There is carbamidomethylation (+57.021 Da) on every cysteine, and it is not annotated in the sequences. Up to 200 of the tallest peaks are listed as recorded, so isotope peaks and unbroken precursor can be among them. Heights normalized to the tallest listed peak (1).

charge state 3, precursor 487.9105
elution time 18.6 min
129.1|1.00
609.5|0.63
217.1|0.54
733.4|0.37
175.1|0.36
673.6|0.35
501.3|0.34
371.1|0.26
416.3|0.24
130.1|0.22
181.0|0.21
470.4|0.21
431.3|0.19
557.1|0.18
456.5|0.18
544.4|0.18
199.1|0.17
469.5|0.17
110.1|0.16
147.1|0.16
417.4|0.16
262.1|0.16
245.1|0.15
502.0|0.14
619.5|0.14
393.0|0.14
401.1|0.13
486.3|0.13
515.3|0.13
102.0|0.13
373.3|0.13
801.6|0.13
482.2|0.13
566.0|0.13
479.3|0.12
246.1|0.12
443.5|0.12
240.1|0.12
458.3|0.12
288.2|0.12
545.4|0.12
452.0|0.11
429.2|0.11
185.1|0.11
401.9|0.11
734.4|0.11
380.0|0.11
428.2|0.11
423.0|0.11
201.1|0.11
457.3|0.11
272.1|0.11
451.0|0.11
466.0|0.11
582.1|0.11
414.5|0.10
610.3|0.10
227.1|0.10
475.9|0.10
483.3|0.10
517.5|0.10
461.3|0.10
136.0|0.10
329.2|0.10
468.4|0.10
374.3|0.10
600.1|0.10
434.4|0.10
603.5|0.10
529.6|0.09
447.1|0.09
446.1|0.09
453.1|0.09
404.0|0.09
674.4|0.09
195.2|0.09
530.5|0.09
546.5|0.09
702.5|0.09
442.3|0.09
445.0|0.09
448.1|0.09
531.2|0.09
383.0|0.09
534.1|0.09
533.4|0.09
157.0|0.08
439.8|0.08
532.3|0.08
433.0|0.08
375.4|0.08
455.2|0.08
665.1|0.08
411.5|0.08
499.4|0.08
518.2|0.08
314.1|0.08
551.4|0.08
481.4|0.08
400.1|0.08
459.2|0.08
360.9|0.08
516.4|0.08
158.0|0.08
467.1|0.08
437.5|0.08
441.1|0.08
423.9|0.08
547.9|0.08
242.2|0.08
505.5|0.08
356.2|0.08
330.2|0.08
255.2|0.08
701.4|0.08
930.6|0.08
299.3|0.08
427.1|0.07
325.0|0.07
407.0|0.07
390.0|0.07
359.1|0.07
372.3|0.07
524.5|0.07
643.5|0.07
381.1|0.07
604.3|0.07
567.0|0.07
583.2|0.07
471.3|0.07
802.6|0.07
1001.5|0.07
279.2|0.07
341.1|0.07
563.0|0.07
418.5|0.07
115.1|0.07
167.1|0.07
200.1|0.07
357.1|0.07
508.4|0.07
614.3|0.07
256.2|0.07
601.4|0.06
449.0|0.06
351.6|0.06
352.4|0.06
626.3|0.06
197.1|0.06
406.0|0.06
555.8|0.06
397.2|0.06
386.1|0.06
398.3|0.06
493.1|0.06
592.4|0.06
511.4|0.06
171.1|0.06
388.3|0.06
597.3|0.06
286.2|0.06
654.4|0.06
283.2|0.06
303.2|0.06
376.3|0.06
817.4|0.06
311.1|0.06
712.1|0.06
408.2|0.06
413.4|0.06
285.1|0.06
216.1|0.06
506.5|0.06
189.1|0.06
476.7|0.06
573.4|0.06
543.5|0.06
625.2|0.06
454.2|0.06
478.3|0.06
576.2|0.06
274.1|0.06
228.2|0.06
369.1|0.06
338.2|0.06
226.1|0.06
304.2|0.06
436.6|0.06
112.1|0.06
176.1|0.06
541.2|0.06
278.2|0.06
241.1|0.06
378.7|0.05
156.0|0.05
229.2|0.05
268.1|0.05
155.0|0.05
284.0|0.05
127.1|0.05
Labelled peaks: 175.1 (y1), 217.1 (a2), 227.1 (b2-H2O), 245.1 (b2), 303.2 (y2), 416.3 (y3), 466.0 (y7++), 501.3 (y8++), 544.4 (y4), 566.0 (y9++), 609.5 (y10++), 673.6 (y5), 674.4 (y5 isotope), 801.6 (y6), 802.6 (y6 isotope), 930.6 (y7), 1001.5 (y8)
First choice: DESEAEKEKLQR
Match probability: 99%
Modifications: none; Calculated monoisotopic mass: 1460.7107 Da; Precursor mass error: -0.7 ppm; Explained intensity: 17%; Cleavages seen: 10 of 11; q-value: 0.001; Source protein: Protein RCC2 (Rcc2, Q8BK67); Organism: Mus musculus; Precursor neutral mass: 1460.710 Da; Residues whose order the peaks leave open: D1-E2

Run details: The sample material stems from Mus musculus. The digestion used trypsin. Fragment tolerance: 0.5 m/z.